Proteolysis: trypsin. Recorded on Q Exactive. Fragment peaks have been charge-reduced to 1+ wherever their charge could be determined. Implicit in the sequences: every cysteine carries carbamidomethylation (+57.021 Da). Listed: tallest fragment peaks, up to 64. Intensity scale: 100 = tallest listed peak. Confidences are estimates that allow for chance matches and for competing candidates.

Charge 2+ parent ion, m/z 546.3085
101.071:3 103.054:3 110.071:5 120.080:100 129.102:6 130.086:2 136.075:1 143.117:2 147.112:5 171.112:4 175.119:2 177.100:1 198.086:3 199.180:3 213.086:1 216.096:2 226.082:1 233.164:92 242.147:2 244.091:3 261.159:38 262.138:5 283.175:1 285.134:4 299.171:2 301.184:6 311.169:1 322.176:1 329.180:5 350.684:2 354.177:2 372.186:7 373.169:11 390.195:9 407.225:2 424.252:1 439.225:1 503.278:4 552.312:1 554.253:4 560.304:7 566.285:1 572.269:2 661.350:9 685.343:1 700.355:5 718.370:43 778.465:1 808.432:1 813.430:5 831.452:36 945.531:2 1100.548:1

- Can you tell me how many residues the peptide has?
  Residue count: 10.

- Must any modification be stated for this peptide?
  No modification to report.

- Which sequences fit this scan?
  FLIGTGLQDK
Probability: 99%
Other possibilities: none close

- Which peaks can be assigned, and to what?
  imm Q = 101.071, imm F = 120.080, y1-H2O = 129.102, y1-NH3 = 130.086, internal-IG-CO = 143.117, y1 = 147.112, internal-IG = 171.112, internal-GTG-H2O = 198.086, internal-GTG = 216.096, a2 = 233.164, internal-LQ = 242.147, internal-QD = 244.091, b2 = 261.159, y2 = 262.138, internal-GLQ = 299.171, y6-H2O++ = 322.176, internal-IGTG = 329.180, y7-H2O++ = 350.684, y3-H2O = 372.186, y3-NH3 = 373.169, y3 = 390.195, y8-H2O++ = 407.225, y4 = 503.278, y5 = 560.304, y6 = 661.350, y7-H2O = 700.355, y7 = 718.370, y8 = 831.452

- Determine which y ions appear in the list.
  y1, y2, y3, y4, y5, y6, y7 and y8.